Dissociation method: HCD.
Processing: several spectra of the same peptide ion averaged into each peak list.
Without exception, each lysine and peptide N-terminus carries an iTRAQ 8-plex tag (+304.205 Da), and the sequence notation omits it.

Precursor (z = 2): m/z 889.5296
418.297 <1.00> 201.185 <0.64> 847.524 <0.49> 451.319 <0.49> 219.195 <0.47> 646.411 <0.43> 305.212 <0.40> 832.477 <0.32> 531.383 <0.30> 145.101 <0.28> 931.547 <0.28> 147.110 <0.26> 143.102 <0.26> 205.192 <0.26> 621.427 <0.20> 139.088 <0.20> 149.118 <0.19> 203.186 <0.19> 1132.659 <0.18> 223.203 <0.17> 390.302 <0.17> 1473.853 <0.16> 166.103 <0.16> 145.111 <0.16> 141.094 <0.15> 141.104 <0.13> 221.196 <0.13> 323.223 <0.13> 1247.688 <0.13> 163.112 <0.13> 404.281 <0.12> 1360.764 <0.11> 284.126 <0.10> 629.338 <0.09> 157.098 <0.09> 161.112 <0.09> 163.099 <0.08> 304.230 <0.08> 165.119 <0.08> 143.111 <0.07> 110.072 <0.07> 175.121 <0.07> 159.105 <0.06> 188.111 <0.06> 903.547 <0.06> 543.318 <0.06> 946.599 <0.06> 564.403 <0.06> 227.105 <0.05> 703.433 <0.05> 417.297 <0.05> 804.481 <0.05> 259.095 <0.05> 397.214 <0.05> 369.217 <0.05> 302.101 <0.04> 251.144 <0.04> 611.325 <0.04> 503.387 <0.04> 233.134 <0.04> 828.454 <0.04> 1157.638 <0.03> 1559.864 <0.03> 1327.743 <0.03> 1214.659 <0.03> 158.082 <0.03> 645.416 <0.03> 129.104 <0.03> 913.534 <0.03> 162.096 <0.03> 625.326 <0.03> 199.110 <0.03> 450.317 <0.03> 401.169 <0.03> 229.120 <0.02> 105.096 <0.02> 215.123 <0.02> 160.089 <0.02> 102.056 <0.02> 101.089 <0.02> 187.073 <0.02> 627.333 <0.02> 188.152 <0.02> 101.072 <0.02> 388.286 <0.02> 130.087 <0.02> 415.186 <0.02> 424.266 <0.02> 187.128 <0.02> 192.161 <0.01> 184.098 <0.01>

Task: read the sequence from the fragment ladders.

The precursor at m/z 889.5296 with charge 2+ has a neutral mass of 1777.045 Da.

Reading the y ions from the C-terminus, with water plus a proton (19.018) as the start:
y1 451.319: +432.301 = K(+304.21)
y2 564.403: +113.084 = L/I
y3 621.427: +57.024 = G
y5 847.524: +226.097 = possibly E + P (order not shown)
y6 946.599: +99.075 = V
y? 1132.659: +186.060 = possibly W, or A + D, or E + G (order not shown)
y? 1247.688: +115.029 = maybe D
y? 1360.764: +113.076 = L/I
What is left from the last y ion to MH+: 417.29 = L/I with the terminal +304.21

Beginning at a proton (1.007), read the b ions from the N-terminus:
b1 418.297: +417.290 = L/I with the terminal +304.21
b2 531.383: +113.086 = L/I
b3 646.411: +115.028 = maybe D
b4 703.433: +57.022 = G
b5 832.477: +129.044 = E
b6 931.547: +99.070 = V
b8 1157.638: +226.091 = possibly E + P (order not shown)
b9 1214.659: +57.021 = G
b10 1327.743: +113.084 = L/I
From the last b ion to the whole peptide (MH+ - H2O): 432.30 = K(+304.21)

Sequence with mass gaps: LL[115.028 Da]GEV[226.091 Da]GLK. L = Leu or Ile.

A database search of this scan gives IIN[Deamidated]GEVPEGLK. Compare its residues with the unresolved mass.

Gap 115.028 -> N[Deamidated] (115.027)
Gap 226.091 -> PE (226.095)
Total: 1777.045 Da calculated, 1777.045 Da from the precursor.

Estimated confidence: 99%
Fragment assignments: 418.297 = b1, 847.524 = y5, 451.319 = y1, 646.411 = b3, 305.212 = tag ion, 832.477 = b5, 531.383 = b2, 931.547 = b6, 621.427 = y3, 1132.659 = y8, 390.302 = a1, 1247.688 = y9, 1360.764 = y10, 284.126 = int(PEG), 903.547 = a6, 946.599 = y6, 564.403 = y2, 703.433 = b4, 804.481 = a5, 397.214 = int(PEGL), 302.101 = int(N[Deamidated]GE), 503.387 = a2, 1157.638 = b8, 1327.743 = b10, 1214.659 = b9, 913.534 = b6-H2O, 401.169 = int(N[Deamidated]GEV), 102.056 = immonium E, 415.186 = int(IN[Deamidated]GE), 424.266 = y5^2